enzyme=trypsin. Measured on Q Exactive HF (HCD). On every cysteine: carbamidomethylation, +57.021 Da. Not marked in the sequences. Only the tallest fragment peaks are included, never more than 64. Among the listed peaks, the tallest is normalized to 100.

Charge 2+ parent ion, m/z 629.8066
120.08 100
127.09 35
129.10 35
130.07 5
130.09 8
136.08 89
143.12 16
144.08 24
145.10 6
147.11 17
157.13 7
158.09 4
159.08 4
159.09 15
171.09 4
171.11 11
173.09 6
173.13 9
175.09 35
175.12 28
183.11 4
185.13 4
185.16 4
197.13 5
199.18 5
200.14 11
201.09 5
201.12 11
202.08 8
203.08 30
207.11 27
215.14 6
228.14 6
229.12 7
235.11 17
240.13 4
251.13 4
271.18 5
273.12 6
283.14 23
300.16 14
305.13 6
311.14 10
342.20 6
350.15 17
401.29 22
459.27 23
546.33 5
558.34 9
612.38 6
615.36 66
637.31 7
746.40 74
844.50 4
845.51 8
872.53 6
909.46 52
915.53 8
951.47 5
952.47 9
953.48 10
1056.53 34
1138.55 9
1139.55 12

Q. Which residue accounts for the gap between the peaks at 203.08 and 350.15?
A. The observed gap, 147.07, agrees with the residue mass of phenylalanine (F), 147.07.

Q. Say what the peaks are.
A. 120.08 = immonium F, 136.08 = immonium Y, 746.40 = y8, 615.36 = y7, 909.46 = y9, 175.09 = a2, 1056.53 = y10, 203.08 = b2, 175.12 = y1, 459.27 = y5, 283.14 = int. FY-CO, 350.15 = b3, 143.12 = int. GI-CO, 171.11 = int. GI, 311.14 = int. FY, 558.34 = y6, 228.14 = int. GGI, 271.18 = y2-NH3, 158.09 = y1-NH3

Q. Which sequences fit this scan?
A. AMFYMGVGGGIR
Confidence: 99%

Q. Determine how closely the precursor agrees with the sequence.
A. The error is -0.9 ppm relative to the theoretical m/z of 629.8072.

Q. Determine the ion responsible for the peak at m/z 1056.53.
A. Identity of m/z 1056.53: y10 - the last 10 residues (FYMGVGGGIR), charge 1+.